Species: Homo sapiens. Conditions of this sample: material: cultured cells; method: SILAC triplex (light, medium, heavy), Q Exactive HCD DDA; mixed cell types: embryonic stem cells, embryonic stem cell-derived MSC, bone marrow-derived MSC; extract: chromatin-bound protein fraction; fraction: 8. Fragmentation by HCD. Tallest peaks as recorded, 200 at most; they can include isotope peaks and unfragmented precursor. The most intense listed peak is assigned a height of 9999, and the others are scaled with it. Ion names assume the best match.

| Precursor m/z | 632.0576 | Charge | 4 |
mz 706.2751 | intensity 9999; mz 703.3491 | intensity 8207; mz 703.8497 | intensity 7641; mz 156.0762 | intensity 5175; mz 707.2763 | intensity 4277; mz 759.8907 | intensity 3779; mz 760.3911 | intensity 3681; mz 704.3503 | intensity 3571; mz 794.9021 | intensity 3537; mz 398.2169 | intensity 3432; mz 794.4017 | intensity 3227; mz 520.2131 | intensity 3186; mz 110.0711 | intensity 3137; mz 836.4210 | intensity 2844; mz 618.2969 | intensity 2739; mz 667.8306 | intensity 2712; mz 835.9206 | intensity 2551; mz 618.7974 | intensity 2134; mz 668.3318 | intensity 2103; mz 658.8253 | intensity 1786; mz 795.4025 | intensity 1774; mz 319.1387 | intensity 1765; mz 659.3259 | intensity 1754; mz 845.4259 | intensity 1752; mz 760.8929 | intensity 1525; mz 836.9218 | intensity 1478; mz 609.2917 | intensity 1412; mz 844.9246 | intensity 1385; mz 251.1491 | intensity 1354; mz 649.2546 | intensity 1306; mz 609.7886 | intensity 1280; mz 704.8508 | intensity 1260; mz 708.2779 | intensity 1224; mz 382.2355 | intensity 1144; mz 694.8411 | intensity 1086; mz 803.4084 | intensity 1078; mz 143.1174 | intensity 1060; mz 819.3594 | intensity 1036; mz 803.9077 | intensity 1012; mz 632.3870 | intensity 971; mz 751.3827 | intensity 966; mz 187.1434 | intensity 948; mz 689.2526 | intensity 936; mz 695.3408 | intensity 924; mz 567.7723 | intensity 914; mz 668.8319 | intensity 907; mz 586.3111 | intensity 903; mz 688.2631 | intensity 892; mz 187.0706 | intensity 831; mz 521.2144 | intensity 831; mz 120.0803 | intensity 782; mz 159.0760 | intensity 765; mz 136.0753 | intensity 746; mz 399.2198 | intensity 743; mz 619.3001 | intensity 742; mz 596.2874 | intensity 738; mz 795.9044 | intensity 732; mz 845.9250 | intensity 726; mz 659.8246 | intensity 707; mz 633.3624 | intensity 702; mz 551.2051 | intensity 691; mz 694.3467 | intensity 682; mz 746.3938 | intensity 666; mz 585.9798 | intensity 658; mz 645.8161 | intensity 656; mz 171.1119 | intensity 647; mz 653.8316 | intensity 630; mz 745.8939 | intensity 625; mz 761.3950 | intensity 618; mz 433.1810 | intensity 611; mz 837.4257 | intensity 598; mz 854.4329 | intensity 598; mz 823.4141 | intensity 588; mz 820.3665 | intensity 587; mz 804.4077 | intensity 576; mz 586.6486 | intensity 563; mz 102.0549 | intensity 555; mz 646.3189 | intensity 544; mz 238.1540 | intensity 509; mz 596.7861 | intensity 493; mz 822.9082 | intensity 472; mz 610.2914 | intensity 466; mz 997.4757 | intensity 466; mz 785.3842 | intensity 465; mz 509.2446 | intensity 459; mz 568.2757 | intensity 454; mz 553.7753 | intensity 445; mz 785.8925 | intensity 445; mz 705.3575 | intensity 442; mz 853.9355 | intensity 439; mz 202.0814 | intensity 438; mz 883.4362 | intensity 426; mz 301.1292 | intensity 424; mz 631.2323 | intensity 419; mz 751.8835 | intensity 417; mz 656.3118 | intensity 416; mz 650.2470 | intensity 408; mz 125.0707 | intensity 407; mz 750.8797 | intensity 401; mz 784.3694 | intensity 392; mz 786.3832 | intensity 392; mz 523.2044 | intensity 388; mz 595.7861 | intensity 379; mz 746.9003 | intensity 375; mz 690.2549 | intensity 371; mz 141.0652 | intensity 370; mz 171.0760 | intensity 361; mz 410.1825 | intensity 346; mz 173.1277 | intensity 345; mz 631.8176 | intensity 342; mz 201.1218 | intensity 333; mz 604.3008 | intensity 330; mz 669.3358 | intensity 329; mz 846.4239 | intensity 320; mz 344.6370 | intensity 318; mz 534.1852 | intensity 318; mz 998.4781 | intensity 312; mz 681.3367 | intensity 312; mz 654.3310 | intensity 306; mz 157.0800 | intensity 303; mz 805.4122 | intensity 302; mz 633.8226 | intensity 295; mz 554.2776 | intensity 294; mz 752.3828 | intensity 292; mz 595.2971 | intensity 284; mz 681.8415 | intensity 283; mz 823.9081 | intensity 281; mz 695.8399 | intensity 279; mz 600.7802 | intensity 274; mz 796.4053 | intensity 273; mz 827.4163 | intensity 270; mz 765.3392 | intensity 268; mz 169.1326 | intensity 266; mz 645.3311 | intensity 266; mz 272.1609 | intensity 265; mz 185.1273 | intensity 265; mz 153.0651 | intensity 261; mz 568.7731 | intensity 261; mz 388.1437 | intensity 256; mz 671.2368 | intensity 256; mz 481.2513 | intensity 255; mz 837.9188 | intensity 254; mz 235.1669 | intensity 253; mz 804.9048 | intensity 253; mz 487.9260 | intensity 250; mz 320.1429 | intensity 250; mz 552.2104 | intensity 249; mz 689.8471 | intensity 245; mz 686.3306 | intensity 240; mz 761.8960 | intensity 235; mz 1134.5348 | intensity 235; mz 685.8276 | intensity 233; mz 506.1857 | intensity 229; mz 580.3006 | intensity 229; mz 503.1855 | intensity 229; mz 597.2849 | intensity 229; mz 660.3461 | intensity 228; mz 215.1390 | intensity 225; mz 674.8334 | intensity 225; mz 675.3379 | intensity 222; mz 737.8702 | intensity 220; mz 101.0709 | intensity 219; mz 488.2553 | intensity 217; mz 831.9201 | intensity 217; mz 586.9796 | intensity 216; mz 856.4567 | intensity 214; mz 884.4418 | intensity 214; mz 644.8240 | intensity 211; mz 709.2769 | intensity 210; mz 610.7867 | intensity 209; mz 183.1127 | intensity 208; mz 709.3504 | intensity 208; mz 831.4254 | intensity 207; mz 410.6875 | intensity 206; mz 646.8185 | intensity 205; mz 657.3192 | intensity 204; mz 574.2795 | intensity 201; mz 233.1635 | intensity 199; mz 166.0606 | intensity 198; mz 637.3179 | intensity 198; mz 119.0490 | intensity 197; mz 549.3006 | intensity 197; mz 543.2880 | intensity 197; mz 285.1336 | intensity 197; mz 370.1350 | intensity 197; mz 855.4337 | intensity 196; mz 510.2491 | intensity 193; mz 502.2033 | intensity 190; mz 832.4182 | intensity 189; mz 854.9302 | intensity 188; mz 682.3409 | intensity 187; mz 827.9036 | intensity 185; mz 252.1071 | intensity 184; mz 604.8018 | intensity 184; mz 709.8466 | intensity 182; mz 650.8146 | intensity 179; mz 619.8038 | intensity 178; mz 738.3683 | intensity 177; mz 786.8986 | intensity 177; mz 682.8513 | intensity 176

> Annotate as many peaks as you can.
- imm(Q), 101.0709
- imm(E), 102.0549
- imm(H), 110.0711
- imm(F), 120.0803
- imm(Y), 136.0753
- a(2), 143.1174
- y(1), 156.0762
- y(1)+i, 157.0800
- int GE-28, 159.0760
- b(2), 171.1119
- int LS-28, 173.1277
- int LS-18, 183.1127
- int AL, 185.1273
- int GE, 187.0706
- int TI-28, 187.1434
- int LS, 201.1218
- int SN, 202.0814
- int TI, 215.1390
- int NH, 252.1071
- int TVA, 272.1609
- int HF, 285.1336
- y(2)-18, 301.1292
- y(2), 319.1387
- y(2)+i, 320.1429
- y(6)-18^2, 344.6370
- int GESN, 388.1437
- y(7)^2, 410.1825
- y(7)^2+i, 410.6875
- y(3), 433.1810
- a(5), 481.2513
- y(4)-18, 502.2033
- y(4)-17, 503.1855
- b(5), 509.2446
- b(5)+i, 510.2491
- y(4), 520.2131
- y(4)+i, 521.2144
- b(10)^2, 567.7723
- b(10)^2+i, 568.2757
- b(10)^2+2i, 568.7731
- y(11)^2, 596.2874
- y(11)^2+i, 596.7861
- y(11)^2+2i, 597.2849
- b(11)-18^2, 609.2917
- b(11)-18^2+i, 609.7886
- b(11)-18^2+2i, 610.2914
- b(11)^2, 618.2969
- b(11)^2+i, 618.7974
- b(11)^2+2i, 619.3001
- b(11)^2+3i, 619.8038
- y(12)^2, 645.8161
- y(12)^2+i, 646.3189
- y(12)^2+2i, 646.8185
- y(5), 649.2546
- b(6), 656.3118
- b(6)+i, 657.3192
- b(12)-18^2, 658.8253
- b(12)-18^2+i, 659.3259
- b(12)-18^2+2i, 659.8246
- b(12)^2, 667.8306
- b(12)^2+i, 668.3318
- b(12)^2+2i, 668.8319
- b(12)^2+3i, 669.3358
- y(6)-18, 688.2631
- y(6)-17, 689.2526
- y(6)-17+i, 690.2549
- b(13)-18^2, 694.3467
- b(13)-17^2, 694.8411
- b(13)-17^2+i, 695.3408
- b(13)-17^2+2i, 695.8399
- b(13)^2, 703.3491
- b(13)^2+i, 703.8497
- b(13)^2+2i, 704.3503
- b(13)^2+3i, 704.8508
- y(6), 706.2751
- y(6)+i, 707.2763
- y(6)+2i, 708.2779
- y(6)+3i, 709.2769
- b(14)-18^2, 750.8797
- b(14)-17^2, 751.3827
- b(14)-17^2+i, 751.8835
- b(14)-17^2+2i, 752.3828
- b(14)^2, 759.8907
- b(14)^2+i, 760.3911
- b(14)^2+2i, 760.8929
- b(14)^2+3i, 761.3950
- b(7), 784.3694
- b(15)-18^2, 794.4017
- b(15)-18^2+i, 794.9021
- b(15)-18^2+2i, 795.4025
- b(15)-18^2+3i, 795.9044
- b(15)^2, 803.4084
- b(15)^2+i, 803.9077
- b(15)^2+2i, 804.4077
- b(15)^2+3i, 804.9048
- y(7), 819.3594
- y(7)+i, 820.3665
- b(16)-18^2, 844.9246
- b(16)-18^2+i, 845.4259
- b(16)-18^2+2i, 845.9250
- b(16)-18^2+3i, 846.4239
- b(16)^2, 853.9355
- b(16)^2+i, 854.4329
- b(16)^2+2i, 854.9302
- b(16)^2+3i, 855.4337
- b(8), 883.4362
- b(8)+i, 884.4418
- b(9), 997.4757
- b(9)+i, 998.4781
- b(10), 1134.5348

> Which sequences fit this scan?
GLSNHFQVNHTVALSTIGESNYH
Confidence in the match: 99%

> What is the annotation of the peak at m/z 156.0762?
What appears at m/z 156.0762 is y(1), namely the last residue (H), charge 1+.